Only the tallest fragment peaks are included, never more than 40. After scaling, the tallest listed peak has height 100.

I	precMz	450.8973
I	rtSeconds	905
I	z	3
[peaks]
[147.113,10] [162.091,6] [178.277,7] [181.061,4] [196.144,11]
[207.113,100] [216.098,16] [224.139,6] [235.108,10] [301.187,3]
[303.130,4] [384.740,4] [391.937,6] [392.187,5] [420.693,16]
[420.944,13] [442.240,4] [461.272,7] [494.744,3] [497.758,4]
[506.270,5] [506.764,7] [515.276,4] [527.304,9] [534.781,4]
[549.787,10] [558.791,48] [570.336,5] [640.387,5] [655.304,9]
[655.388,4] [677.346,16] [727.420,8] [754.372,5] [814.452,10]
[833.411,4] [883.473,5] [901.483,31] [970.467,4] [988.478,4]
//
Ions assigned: y1 147.113 | y4 527.304 | y5 640.387 | y6 727.420 | y7 814.452 | y8 901.483 | y9++ 515.276 | y10++ 558.791 | b2 235.108 | y8-H2O 883.473 | y8-H2O++ 442.240 | y9-H2O++ 506.270 | y9-NH3++ 506.764 | y10-H2O++ 549.787 | a2 207.113 | internal SQ 216.098 | internal SQS 303.130
Candidates, best first:
  SFSQSSSLSRHK, probability 0.99
Chemical formula: C56H91N19O20 | Matched intensity: 66% | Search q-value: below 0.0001 | Precursor neutral mass: 1349.670 Da | Stretches of unproven order: S1-F2, S9-H11

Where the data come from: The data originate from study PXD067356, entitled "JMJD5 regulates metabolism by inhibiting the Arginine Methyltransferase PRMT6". Species in the dataset: Homo sapiens and Mus musculus. Experimental condition: genotype: JMJD5 catalytically dead mutant. The proteins underwent trypsin digestion. Mass spectrometer Orbitrap Fusion Lumos, fragmentation HCD.